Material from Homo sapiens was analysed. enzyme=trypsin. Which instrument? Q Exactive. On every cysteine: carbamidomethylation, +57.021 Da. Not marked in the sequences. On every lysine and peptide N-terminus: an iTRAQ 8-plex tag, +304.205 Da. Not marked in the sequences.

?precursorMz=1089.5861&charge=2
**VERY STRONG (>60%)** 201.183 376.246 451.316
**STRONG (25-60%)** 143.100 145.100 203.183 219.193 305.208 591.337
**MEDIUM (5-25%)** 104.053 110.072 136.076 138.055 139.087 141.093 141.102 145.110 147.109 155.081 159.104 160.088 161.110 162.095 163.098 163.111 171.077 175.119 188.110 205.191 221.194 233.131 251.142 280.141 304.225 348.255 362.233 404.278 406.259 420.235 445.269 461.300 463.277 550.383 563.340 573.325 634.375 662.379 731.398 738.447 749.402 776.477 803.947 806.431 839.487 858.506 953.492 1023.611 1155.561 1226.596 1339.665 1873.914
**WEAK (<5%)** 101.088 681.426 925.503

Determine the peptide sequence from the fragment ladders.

The precursor m/z of 1089.5861 at charge 2+ translates to a neutral mass of 2177.158 Da.

Start at 19.018 (water plus a proton) and follow the y series from the C-terminus:
y1 451.316: +432.298 = K(+304.21)
y2 550.383: +99.067 = V
y3 681.426: +131.043 = M
y4 738.447: +57.021 = G
y5 839.487: +101.040 = T
y7 1023.611: +184.124 = possibly A + L/I
Last y ion to MH+: 1154.55 = an unread stretch

b series, read from the N-terminus, beginning at a proton (1.007):
b1 376.246: +375.239 = A with the terminal +304.21
b2 463.277: +87.031 = S
b3 591.337: +128.060 = Q
b4 662.379: +71.042 = A
b5 749.402: +87.023 = S
b6 806.431: +57.029 = G
b7 953.492: +147.061 = F
b9 1155.561: +202.069 = possibly A + M, or D + S
b10 1226.596: +71.035 = A
b11 1339.665: +113.069 = L/I

Combined: ASQASGF{202.069}ALTGMVK. These steps give only the mass of each gap. Any L could be I.

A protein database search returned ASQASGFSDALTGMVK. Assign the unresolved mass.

SD accounts for the 202.069 gap (calc. 202.059).
Calculated mass 2177.161 Da; observed 2177.158 Da.

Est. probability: 99%
Identified fragments: 451.32 is y1, 376.25 is b1, 591.34 is b3, 305.21 is cleaved tag, 749.40 is b5, 662.38 is b4, 1155.56 is b9, 550.38 is y2, 1226.60 is b10, 738.45 is y4, 806.43 is b6, 463.28 is b2, 573.33 is b3-18, 445.27 is b2-18, 839.49 is y5, 953.49 is b7, 1023.61 is y7, 634.38 is a4, 563.34 is a3, 731.40 is b5-18, 1339.67 is b11, 104.05 is immonium M, 348.26 is a1, 681.43 is y3, 925.50 is a7